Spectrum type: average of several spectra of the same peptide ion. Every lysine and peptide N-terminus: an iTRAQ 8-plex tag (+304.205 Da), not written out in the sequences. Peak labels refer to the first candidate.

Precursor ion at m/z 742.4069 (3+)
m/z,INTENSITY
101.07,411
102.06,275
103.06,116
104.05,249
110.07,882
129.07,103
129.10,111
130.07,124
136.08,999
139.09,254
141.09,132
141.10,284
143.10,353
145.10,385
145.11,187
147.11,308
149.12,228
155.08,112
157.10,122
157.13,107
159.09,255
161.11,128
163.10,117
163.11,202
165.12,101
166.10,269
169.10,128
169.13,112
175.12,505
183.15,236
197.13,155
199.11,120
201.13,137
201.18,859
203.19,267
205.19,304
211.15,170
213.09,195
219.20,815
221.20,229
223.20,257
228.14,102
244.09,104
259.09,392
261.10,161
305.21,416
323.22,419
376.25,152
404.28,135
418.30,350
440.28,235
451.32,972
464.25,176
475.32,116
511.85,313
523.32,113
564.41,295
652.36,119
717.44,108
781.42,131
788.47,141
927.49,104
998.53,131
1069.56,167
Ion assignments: 451.32 (y1), 564.41 (y2), 523.32 (b2), 652.36 (b3), 927.49 (b5), 998.53 (b6), 1069.56 (b7), 101.07 (immonium Q), 102.06 (immonium E), 136.08 (immonium Y), 305.21 (intact tag)
Assignment: FAEQFAALSDNYLK
Confidence in the match: 98%
Competing matches: none
Chemical formula: C89[13C]14H157N23[15N]2O29
Share of listed intensity explained: 24%
Cleavages seen: 7 of 13

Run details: Source species: Escherichia coli. The method of fragmentation was HCD.